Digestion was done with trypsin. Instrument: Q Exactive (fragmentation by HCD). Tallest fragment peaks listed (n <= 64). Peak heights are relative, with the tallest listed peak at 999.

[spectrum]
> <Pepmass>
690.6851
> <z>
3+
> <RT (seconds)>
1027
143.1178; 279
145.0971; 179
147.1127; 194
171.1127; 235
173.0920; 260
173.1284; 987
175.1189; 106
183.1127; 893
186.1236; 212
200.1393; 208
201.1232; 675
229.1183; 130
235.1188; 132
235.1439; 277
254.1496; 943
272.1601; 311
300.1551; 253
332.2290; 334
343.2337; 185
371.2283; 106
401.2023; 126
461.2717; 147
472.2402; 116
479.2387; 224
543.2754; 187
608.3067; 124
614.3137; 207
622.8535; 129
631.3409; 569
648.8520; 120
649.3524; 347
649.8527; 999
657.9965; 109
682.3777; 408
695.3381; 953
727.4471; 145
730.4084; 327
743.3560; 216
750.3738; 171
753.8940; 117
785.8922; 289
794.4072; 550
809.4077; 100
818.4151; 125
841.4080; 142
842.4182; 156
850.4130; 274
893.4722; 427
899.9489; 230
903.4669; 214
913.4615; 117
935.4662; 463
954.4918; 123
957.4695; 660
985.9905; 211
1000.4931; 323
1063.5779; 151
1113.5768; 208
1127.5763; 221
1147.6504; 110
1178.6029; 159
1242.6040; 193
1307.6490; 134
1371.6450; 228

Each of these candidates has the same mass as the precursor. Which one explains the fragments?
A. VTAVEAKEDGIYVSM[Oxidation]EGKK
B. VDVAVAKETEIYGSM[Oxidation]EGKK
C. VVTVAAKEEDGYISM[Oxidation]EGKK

Option A: VTAVEAKEDGIYVSM[Oxidation]EGKK.

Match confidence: firm
Peak identities: 147.1127 y1, 332.2290 y3, 461.2717 y4, 608.3067 y5, 695.3381 y6, 794.4072 y7, 957.4695 y8, 479.2387 y8^2, 1127.5763 y10, 1242.6040 y11, 1371.6450 y12, 750.3738 y13^2, 785.8922 y14^2, 850.4130 y15^2, 899.9489 y16^2, 935.4662 y17^2, 985.9905 y18^2, 201.1232 b2, 272.1601 b3, 371.2283 b4, 472.2402 b9^2, 1000.4931 b10, 1113.5768 b11, 631.3409 y6-CH4SO, 730.4084 y7-CH4SO, 893.4722 y8-CH4SO, 1063.5779 y10-CH4SO, 1178.6029 y11-CH4SO, 1307.6490 y12-CH4SO, 753.8940 y14-CH4SO^2, 818.4151 y15-CH4SO^2, 841.4080 y15-H2O^2, 903.4669 y17-CH4SO^2, 183.1127 b2-H2O, 254.1496 b3-H2O, 682.3777 b7-NH3, 173.1284 a2, 343.2337 a4, 143.1178 AV-CO internal, 145.0971 TA-CO internal, 171.1127 AV internal, 173.0920 TA internal, 186.1236 GK internal, 200.1393 AK internal, 229.1183 VE internal, 300.1551 AVE internal, 401.2023 TAVE internal